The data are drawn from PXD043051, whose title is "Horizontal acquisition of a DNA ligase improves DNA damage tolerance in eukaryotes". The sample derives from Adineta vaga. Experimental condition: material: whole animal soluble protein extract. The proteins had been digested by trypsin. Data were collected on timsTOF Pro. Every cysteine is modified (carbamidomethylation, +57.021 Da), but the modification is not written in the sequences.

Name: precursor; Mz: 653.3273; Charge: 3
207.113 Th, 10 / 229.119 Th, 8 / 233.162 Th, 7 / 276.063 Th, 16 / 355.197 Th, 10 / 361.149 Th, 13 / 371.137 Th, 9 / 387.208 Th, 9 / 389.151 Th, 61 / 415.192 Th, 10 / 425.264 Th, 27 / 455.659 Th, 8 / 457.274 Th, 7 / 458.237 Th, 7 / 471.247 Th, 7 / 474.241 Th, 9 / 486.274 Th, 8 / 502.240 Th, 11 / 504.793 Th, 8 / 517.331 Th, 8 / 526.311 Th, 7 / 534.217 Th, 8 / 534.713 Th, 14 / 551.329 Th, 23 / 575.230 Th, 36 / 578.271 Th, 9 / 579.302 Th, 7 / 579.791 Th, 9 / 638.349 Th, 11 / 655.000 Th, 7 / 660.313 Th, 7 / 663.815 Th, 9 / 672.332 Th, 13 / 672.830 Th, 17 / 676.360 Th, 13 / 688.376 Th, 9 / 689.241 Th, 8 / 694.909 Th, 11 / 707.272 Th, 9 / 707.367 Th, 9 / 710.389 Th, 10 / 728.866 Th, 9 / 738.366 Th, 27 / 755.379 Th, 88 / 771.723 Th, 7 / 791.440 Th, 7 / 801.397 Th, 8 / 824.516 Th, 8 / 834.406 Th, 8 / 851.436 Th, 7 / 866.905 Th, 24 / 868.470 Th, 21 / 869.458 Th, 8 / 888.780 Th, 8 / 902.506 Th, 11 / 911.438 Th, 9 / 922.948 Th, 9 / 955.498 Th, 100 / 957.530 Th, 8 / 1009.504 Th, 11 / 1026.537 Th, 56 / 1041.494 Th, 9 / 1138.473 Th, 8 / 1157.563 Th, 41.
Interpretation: ILCDLWMASITNDHIR
Reliability: firm
PTMs: only the fixed ones; Molecular formula: C85H136N24O25S2; Mass error: +2.6 ppm; Bonds covered: 10 of 15; Observed mass: 1956.960 Da; Order not shown by the fragments: L2-C3, T11-D13, H14-R16
Fragment assignments: int. DL at 229.12 | b3 at 387.21 | int. LCD at 389.15 | y3 at 425.26 | a4 at 474.24 | b4 at 502.24 | int. CDLW at 575.23 | y10(2+) at 579.30 | y11-NH3(2+) at 663.82 | y11(2+) at 672.33 | y11(2+) isotope at 672.83 | y12(2+) at 728.87 | y6-NH3 at 738.37 | y6 at 755.38 | b6 at 801.40 | y7-NH3 at 851.44 | y7 at 868.47 | y15(2+) at 922.95 | y8 at 955.50 | y9-NH3 at 1009.50 | y9 at 1026.54 | y10 at 1157.56